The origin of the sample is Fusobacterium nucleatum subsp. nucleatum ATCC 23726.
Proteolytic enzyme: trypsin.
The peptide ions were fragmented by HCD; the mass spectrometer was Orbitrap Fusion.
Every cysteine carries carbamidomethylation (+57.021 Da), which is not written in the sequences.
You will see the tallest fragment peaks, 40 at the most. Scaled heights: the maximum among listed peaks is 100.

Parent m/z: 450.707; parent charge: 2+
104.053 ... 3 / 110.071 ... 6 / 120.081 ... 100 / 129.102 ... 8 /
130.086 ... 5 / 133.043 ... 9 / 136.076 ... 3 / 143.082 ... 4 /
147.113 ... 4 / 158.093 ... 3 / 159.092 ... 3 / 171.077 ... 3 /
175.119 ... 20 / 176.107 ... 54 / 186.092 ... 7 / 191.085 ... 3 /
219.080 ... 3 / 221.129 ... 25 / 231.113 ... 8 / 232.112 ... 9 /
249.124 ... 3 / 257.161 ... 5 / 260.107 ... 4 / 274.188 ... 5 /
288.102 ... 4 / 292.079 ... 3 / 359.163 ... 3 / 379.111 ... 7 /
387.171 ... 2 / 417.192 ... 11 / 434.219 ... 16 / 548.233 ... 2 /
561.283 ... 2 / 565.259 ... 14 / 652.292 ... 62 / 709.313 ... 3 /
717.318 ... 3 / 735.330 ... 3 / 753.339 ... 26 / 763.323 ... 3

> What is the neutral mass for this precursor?
Mass (neutral) 899.399 Da, computed as (m/z − 1.00728) × 2.

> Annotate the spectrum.
y1 +R = 175.119 | y2 +V = 274.188 | y3 +C = 434.219 | y4 +M = 565.259 | y5 +S = 652.292 | y6 +T = 753.339 | b2 +FT = 249.124 | y1-NH3 = 158.093 | y2-NH3 = 257.161 | y3-NH3 = 417.192 | y4-NH3 = 548.233 | y6-H2O = 735.330 | b2-H2O = 231.113 | a2 = 221.129 | int. SM-CO = 191.085 | int. SM = 219.080 | int. CV-CO = 232.112 | int. CV = 260.107 | int. MC = 292.079 | int. SMC = 379.111 | immonium M = 104.053 | immonium F = 120.081 | immonium C(cam) = 133.043

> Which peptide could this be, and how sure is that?
FTSMCVR (prob. 0.99)

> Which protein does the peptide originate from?
Putative TIGR00366 family protein (atoE, D5RCR9), residues 14 to 20.

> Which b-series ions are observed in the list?
b2.